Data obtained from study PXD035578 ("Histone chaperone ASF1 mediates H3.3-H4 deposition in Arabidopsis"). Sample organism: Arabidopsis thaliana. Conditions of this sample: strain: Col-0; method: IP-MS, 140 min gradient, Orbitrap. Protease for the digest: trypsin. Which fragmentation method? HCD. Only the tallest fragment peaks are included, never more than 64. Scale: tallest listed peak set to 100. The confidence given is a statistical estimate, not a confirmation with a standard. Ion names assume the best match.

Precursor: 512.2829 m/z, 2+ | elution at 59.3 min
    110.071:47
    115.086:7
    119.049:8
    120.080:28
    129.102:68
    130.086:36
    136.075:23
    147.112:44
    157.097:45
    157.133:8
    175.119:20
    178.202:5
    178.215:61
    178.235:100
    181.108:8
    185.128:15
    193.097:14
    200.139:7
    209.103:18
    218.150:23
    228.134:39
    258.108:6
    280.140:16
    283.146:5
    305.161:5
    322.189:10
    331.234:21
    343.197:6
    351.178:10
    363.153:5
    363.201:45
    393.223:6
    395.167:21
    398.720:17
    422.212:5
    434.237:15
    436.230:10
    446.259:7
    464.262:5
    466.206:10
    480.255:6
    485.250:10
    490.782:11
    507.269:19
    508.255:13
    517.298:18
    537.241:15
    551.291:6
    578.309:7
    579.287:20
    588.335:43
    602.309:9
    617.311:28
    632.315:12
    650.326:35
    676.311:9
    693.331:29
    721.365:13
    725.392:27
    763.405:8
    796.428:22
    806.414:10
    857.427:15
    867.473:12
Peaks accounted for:
ion	m/z
y1 +K	147.112
y2 +A	218.150
y3 +L	331.234
y4 +D	446.259
y5 +A	517.298
y6 +A	588.335
y7 +H	725.392
y7 2+	363.201
y8 +A	796.428
y8 2+	398.720
y9 +A	867.473
y9 2+	434.237
b1 +(carb)-I	157.097
b2 +A	228.134
b4 +AH	436.230
b5 +A	507.269
b6 +A	578.309
b7 +D	693.331
b8 +L	806.414
y1-NH3	130.086
a1	129.102
a2	200.139
LA-CO internal	157.133
AH-CO internal	181.108
LA internal	185.128
AH internal	209.103
AAD internal	258.108
AAH internal	280.140
AAHA internal	351.178
HAAD internal	395.167
immonium H	110.071
Shortlist: {"(carb)-IAAHAADLAK": "90%"}
Formula: C44H74N14O14
Theoretical neutral mass: 1022.5509 Da
Precursor mass error: +0.3 ppm
Share of listed intensity explained: 57%
Bond coverage: 9 of 9
Observed mass: 1022.551 Da
Stretches of unproven order: none